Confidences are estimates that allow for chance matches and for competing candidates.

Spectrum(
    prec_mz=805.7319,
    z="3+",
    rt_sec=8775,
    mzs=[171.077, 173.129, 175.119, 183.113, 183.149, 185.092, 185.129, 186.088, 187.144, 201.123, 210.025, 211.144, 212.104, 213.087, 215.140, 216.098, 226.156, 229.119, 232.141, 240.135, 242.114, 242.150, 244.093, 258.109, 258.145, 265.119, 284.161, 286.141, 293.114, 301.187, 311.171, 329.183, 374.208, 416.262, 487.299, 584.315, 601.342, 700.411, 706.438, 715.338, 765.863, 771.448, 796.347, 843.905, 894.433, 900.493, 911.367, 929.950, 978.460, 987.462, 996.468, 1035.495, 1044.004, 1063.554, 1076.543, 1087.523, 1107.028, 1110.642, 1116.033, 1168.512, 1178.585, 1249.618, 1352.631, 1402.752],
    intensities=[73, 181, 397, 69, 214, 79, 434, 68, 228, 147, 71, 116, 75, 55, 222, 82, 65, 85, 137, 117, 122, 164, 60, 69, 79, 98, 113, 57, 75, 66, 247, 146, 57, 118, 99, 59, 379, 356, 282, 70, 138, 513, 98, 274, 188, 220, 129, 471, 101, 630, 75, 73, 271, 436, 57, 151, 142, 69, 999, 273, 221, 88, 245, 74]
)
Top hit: unidentified
Precursor neutral mass: 2414.174 Da

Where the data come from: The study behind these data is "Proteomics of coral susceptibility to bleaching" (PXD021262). Peptides were generated by digestion with trypsin. For these measurements the instrument was Q Exactive and fragmentation was done by HCD.